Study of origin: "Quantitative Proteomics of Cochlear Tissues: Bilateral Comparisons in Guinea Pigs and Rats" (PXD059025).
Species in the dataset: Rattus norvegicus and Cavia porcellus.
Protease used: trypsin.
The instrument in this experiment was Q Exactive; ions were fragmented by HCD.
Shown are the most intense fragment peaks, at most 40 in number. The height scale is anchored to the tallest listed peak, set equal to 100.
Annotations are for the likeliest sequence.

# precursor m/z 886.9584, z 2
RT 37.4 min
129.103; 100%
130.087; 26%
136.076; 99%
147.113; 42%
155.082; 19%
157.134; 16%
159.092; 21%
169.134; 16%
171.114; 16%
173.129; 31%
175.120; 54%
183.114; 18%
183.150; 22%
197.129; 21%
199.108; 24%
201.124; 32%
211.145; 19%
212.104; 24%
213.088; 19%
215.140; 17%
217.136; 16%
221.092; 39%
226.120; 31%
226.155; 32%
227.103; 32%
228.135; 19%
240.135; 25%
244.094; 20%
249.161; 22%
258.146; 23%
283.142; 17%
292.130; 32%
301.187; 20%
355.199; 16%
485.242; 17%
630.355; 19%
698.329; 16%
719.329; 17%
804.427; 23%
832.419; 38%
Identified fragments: 147.11 -> y1 +K, 221.09 -> b2 +YG, 292.13 -> b3 +A, 129.10 -> y1-H2O, 130.09 -> y1-NH3, 136.08 -> Imm-Y
Best candidate: YGAATANYM(ox)EVVNLLK
Estimated confidence: 60%
Neutral mass: 1771.902 Da